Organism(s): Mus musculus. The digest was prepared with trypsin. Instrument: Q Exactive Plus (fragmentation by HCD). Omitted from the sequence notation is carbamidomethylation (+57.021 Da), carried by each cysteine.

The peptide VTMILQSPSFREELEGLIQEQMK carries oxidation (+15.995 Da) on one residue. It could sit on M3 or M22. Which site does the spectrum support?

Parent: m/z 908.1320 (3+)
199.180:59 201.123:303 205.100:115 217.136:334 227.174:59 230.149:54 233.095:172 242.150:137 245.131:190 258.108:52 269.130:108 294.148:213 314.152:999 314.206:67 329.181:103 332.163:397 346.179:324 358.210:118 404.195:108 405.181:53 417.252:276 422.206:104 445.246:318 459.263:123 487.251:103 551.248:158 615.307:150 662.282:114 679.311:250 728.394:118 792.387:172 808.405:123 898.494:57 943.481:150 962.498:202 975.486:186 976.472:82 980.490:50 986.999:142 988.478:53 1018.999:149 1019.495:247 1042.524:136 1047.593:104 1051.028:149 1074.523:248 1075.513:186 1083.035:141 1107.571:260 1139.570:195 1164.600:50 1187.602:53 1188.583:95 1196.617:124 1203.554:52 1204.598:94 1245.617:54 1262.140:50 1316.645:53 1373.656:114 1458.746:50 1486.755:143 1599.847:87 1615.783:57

With the modification at M22, the peptide reads VTMILQSPSFREELEGLIQEQM[Oxidation]K. The observation of y2 at 294.148, y5 at 679.311 and y8 at 962.498 is consistent with M22 and inconsistent with M3.

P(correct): 99%
Peak assignments:
y2 294.15
y3 422.21
y4 551.25
y5 679.31
y6 792.39
y8 962.50
y16 2+ 975.49
y17 2+ 1019.00
y18 2+ 1083.04
y19 2+ 1139.57
b2 201.12
b3 332.16
b4 445.25
y2-CH4SO 230.15
y3-CH4SO 358.21
y3-H2O 404.20
y3-NH3 405.18
y4-CH4SO 487.25
y5-CH4SO 615.31
y5-NH3 662.28
y6-CH4SO 728.39
y8-CH4SO 898.49
y9-NH3 1074.52
y10-NH3 1187.60
y11-NH3 1316.65
y16-CH4SO 2+ 943.48
y17-CH4SO 2+ 987.00
y18-CH4SO 2+ 1051.03
y19-CH4SO 2+ 1107.57
b3-H2O 314.15
a4 417.25
int IL-CO 199.18
int TM-CO 205.10
int MI-CO 217.14
int IL 227.17
int TM 233.10
int LQ 242.15
int MI 245.13
int QE 258.11
int LQS 329.18
int TMI 346.18
int TMIL 459.26
y17 2+ M+1 1019.50